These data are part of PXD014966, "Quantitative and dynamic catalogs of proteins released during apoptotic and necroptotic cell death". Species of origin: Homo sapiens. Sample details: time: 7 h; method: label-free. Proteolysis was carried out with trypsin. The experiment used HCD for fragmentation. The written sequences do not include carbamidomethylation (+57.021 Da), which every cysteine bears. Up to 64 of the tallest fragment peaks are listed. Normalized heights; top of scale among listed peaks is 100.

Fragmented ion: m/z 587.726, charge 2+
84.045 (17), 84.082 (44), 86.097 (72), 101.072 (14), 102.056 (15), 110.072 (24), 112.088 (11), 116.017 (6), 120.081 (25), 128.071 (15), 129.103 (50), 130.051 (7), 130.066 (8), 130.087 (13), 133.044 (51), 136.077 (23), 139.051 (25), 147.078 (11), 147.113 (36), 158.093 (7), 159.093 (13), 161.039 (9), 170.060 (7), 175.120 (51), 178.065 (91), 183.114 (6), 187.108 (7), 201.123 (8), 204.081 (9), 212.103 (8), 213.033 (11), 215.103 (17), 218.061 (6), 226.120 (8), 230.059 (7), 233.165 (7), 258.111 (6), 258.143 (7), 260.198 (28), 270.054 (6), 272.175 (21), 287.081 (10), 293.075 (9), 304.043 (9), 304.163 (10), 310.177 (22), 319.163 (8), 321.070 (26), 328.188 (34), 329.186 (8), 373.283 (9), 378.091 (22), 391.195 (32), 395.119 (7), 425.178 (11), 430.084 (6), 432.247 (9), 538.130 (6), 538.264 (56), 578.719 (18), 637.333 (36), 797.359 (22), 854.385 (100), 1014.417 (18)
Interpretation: CCGCVFSER
Estimated confidence: secure
Could also be: nothing close
Mods: only the fixed ones
Molecular formula: C45H71N15O16S3
Intensity explained: 41%
Bond coverage: 8 of 8
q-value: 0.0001
Source protein: Replication termination factor 2 (RTF2, Q9BY42)
Residues: 139-147
Measured neutral mass: 1173.437 Da
Stretches of unproven order: none
What each peak is:
- 84.045: Imm-E-H2O
- 102.056: Imm-E
- 112.088: Imm-R-NH3
- 120.081: Imm-F
- 133.044: a1+
- 158.093: y1-NH3+
- 175.120: y1+
- 293.075: a2+
- 304.163: y2+
- 321.070: b2+
- 378.091: b3+
- 391.195: y3+
- 538.264: y4+
- 578.719: precursor-H2O++
- 637.333: y5+
- 797.359: y6+
- 854.385: y7+
- 1014.417: y8+